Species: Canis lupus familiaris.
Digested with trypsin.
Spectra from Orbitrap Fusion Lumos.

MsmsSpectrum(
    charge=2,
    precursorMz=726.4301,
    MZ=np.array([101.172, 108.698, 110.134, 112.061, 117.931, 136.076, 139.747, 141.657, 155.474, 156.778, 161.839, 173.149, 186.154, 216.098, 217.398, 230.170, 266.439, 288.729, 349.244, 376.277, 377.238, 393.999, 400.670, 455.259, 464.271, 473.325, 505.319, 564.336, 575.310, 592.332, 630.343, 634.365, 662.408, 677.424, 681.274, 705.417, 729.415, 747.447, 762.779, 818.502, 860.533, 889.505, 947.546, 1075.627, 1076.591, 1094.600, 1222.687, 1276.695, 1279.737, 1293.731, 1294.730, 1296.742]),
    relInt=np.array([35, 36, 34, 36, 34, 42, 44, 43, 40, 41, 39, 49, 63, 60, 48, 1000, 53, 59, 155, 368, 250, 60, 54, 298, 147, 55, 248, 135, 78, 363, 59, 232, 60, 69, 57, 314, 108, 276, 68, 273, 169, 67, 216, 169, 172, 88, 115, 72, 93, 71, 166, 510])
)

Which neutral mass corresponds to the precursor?
Taking the proton mass 1.00728 off the m/z and then multiplying by 2 gives 1450.846 Da.

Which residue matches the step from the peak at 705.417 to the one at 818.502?
Measured gap 113.085 versus residue mass 113.084: a match to leucine or isoleucine (L/I).

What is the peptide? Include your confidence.
1. [+229.1629]-FSQLLEEK[+229.1629] (confident)

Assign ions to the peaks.
216.10: int SQ, 230.17: cleaved tag, 349.24: a1, 376.28: y1, 377.24: b1, 464.27: b2, 505.32: y2, 564.34: a3, 575.31: b3-NH3, 592.33: b3, 634.37: y3, 677.42: a4, 705.42: b4, 747.45: y4, 818.50: b5, 860.53: y5, 947.55: b6, 1075.63: y7, 1076.59: b7

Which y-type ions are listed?
y1, y2, y3, y4, y5 and y7.

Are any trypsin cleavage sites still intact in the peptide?
There are none.

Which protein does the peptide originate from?
Golgin B1 (GOLGB1, A0A8I3P7Z4), residues 3063 to 3070; number of other genes with the same peptide: 7.

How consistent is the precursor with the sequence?
Calc. m/z 726.4291, error +1.3 ppm.